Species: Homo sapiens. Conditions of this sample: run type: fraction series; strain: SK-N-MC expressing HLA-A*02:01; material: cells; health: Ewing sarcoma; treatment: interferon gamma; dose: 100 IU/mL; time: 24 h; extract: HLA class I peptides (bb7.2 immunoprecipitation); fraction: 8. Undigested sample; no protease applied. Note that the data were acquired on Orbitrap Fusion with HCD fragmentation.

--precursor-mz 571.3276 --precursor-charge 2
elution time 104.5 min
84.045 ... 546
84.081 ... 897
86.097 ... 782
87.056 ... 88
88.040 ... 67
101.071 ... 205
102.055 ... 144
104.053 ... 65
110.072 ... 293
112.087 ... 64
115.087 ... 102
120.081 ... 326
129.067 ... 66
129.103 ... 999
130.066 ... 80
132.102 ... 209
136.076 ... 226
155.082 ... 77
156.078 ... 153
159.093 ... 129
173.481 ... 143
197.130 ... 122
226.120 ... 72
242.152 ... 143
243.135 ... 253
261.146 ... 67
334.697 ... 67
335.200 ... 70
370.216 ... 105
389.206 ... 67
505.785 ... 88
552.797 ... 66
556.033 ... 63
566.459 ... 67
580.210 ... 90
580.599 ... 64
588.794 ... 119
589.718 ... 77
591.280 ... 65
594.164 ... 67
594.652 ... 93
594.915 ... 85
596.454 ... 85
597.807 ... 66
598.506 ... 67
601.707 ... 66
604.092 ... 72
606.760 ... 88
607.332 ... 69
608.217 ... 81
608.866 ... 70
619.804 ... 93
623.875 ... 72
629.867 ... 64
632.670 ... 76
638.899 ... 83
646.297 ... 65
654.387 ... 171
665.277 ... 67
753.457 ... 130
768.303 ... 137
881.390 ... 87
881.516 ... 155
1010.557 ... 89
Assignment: QLLEGLVQEL (confidence 0.95)
PTMs: none; Theoretical neutral mass: 1140.6390 Da; Precursor mass error: +1.4 ppm; Explained intensity: 31%; Measured neutral mass: 1140.641 Da; Order not shown by the fragments: Q1-L2, L3-L6
Fragment matches: 132.102: y1+ | 261.146: y2+ | 389.206: y3+ | 242.152: b2+ | 654.387: b6+ | 753.457: b7+ | 881.516: b8+ | 1010.557: b9+ | 243.135: y2-H2O+ | 101.071: a1+ | 84.045: immonium E-H2O | 86.097: immonium L/I | 102.055: immonium E